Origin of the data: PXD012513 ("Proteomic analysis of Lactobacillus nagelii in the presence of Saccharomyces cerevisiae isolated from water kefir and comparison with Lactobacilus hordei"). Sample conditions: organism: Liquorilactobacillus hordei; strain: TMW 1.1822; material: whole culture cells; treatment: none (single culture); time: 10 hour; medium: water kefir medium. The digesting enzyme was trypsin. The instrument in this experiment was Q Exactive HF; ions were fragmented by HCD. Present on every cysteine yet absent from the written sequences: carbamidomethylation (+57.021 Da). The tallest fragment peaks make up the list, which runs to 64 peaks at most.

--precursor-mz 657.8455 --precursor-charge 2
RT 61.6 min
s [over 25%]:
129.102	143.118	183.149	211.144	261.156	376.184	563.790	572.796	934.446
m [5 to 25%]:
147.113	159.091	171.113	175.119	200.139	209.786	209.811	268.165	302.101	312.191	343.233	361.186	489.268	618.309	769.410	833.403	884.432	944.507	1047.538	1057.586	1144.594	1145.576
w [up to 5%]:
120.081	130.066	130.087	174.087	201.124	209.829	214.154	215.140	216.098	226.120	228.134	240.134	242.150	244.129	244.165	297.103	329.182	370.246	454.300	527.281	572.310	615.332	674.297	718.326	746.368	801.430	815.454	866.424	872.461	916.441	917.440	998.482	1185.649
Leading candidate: GLPLTSQELN[+0.9840]NK
Estimated confidence: good
Also possible: GLPLTSQELNN[+0.9840]K, speculative
The peaks do not settle the modification site.
Mods: deamidation on N10 | Molecular formula: C56H95N15O21 | Error: -4.7 ppm | Cleavages seen: 10 of 11 | Protein match: Oligopeptidase F (BSQ49_03275, A0A3Q8C8Z4) | Protein positions: 480-491 | Measured neutral mass: 1313.676 Da | Stretches of unproven order: G1-L2
Fragment matches for the first candidate: 129.102 -> y1-H2O, 130.087 -> y1-NH3, 143.118 -> a2, 147.113 -> y1, 171.113 -> b2, 183.149 -> internal LP-CO, 211.144 -> internal LP, 215.140 -> internal LT, 216.098 -> internal SQ, 244.129 -> y2-NH3, 261.156 -> y2, 268.165 -> b3, 312.191 -> internal PLT, 376.184 -> y3, 489.268 -> y4, 527.281 -> internal PLTSQ, 563.790 -> y10-H2O++, 572.796 -> y10++, 618.309 -> y5, 746.368 -> y6, 833.403 -> y7, 916.441 -> y8-H2O, 917.440 -> y8-H2O 13C, 934.446 -> y8, 1047.538 -> y9, 1144.594 -> y10